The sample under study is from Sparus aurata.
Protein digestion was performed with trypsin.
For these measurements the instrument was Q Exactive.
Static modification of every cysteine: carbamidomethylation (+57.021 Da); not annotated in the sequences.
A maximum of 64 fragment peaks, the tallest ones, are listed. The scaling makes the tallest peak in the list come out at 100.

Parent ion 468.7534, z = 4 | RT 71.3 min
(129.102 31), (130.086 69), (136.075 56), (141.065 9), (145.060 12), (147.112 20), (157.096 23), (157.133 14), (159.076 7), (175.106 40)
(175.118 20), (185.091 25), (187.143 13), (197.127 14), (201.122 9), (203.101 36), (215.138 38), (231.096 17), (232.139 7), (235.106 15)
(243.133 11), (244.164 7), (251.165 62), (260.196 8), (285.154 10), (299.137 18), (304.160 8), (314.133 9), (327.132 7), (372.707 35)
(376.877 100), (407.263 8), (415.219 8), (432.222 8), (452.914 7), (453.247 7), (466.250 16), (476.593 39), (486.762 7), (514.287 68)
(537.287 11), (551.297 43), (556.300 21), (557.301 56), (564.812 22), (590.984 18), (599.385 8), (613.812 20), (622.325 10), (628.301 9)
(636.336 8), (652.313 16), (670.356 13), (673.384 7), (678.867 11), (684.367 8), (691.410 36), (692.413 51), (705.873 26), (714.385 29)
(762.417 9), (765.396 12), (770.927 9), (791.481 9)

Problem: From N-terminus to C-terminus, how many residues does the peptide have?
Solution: Length: 16 residues.

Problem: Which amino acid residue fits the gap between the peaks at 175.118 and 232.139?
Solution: Gap of 57.021 observed, consistent with residue mass 57.021 for glycine (G).

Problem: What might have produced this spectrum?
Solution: TTELAIDIRDNELRGR 99%

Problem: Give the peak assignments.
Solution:
| m/z | ion |
|---|---|
| 130.086 | y3+++ |
| 175.106 | a2 |
| 175.118 | y1 |
| 185.091 | b2-H2O |
| 203.101 | b2 |
| 215.138 | internal-EL-CO |
| 231.096 | internal-TE |
| 232.139 | y2 |
| 243.133 | internal-EL |
| 251.165 | y4++ |
| 314.133 | b3-H2O |
| 372.707 | y6++ |
| 376.877 | y9+++ |
| 415.219 | y10+++ |
| 452.914 | y11+++ |
| 453.247 | y11+++ isotope |
| 476.593 | y12+++ |
| 514.287 | y13+++ |
| 556.300 | y9-NH3++ |
| 557.301 | y14+++ |
| 564.812 | y9++ |
| 590.984 | y15+++ |
| 613.812 | y10-NH3++ |
| 622.325 | y10++ |
| 670.356 | y11-NH3++ |
| 678.867 | y11++ |
| 705.873 | y12-NH3++ |
| 714.385 | y12++ |
| 762.417 | y13-NH3++ |
| 770.927 | y13++ |